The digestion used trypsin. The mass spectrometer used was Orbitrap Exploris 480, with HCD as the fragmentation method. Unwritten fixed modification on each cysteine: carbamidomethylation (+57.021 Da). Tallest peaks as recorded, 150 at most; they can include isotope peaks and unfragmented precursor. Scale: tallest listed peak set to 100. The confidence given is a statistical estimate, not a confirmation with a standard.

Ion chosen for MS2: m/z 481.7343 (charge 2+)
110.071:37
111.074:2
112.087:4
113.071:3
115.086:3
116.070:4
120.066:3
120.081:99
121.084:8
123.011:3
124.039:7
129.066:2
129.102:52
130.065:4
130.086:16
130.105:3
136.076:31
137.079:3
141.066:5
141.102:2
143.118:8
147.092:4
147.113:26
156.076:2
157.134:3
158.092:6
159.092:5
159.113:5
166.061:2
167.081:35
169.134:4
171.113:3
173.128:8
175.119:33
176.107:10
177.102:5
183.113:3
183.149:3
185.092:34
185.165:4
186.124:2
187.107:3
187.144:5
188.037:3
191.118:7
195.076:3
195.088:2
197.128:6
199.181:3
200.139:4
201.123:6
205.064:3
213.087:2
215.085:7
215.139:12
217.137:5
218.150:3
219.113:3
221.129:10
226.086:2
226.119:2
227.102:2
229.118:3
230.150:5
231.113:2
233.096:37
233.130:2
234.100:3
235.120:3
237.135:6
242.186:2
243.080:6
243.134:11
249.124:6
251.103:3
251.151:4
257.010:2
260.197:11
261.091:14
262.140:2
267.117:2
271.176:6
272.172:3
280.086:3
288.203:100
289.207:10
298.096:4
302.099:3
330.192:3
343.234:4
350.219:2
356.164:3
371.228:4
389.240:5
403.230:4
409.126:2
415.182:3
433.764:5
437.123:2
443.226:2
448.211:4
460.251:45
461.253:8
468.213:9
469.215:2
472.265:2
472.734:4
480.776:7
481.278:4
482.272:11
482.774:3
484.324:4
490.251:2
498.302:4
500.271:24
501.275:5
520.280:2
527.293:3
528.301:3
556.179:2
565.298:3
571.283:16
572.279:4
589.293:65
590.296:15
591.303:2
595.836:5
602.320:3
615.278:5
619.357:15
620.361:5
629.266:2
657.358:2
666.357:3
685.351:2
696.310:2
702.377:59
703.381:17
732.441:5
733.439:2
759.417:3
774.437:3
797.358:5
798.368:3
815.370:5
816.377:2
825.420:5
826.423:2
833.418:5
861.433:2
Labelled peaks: 288.203 y2 | 589.293 y5 | 702.377 y6 | 460.251 y4 | 233.096 a2 | 175.119 y1 | 703.381 y6 isotope | 571.283 y5-H2O | 590.296 y5 isotope | 261.091 b2 | 289.207 y2 isotope | 461.253 y4 isotope | 158.092 y1-NH3 | 243.080 b2-H2O | 271.176 y2-NH3 | 833.418 y7 | 112.087 Imm-R-NH3 | 403.230 y3 | 356.164 b3-H2O | 234.100 a2 isotope | 415.182 internal LEGD | 302.099 internal EGD | 591.303 y5 2nd isotope | 685.351 y6-NH3 | 443.226 y4-NH3
Interpretation: EMLEGDLR
Match confidence: 0.99
Alternative assignments: -
Molecular formula: C39H67N11O15S; Calculated mass: 961.4539 Da; Precursor mass error: +0.2 ppm; Matched intensity: 36%; Measured neutral mass: 961.454 Da; Order not fixed by the main ion series: none